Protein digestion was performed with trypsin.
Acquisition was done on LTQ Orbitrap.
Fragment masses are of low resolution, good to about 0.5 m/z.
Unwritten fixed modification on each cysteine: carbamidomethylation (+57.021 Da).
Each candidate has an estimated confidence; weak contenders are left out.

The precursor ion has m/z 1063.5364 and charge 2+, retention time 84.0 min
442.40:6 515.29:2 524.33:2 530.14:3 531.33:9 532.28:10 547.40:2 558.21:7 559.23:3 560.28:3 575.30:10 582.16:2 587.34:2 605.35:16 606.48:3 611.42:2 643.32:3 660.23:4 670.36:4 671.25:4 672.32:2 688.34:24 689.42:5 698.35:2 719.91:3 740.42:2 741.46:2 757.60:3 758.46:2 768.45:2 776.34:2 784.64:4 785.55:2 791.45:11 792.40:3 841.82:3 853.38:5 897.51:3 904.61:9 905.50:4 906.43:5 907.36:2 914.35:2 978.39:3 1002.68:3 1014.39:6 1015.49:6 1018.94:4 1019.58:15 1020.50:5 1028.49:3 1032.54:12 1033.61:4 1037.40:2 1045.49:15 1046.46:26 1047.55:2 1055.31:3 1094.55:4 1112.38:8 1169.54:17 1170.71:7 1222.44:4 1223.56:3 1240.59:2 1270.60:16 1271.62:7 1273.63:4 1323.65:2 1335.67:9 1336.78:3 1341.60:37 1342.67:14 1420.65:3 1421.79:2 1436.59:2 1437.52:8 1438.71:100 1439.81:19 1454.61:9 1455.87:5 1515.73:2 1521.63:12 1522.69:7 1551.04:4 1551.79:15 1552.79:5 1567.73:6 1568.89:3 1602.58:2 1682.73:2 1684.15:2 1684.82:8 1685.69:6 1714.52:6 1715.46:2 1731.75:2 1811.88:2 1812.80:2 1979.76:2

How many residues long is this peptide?
Number of residues: 18.

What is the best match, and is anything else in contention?
WQEDLIATHQLGEYPLGR
Match probability: 0.99

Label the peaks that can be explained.
y4 (442.40), a4 (531.33), y5-H2O (587.34), y5 (605.35), y5 13C (606.48), b6-NH3 (768.45), y14^2 (784.64), y7 (791.45), y7 13C (792.40), y8 (904.61), y8 13C (905.50), y16^2 (906.43), y9-H2O (1014.39), y9 (1032.54), y9 13C (1033.61), b9 (1094.55), y10 (1169.54), y10 13C (1170.71), b10 (1222.44), b10 13C (1223.56), y11 (1270.60), y11 13C (1271.62), y12-H2O (1323.65), b11 (1335.67), b11 13C (1336.78), y12 (1341.60), y12 13C (1342.67), y13 (1454.61), b13 (1521.63), b13 13C (1522.69), y14 (1567.73), y14 13C (1568.89), b14 (1684.82), b14 13C (1685.69)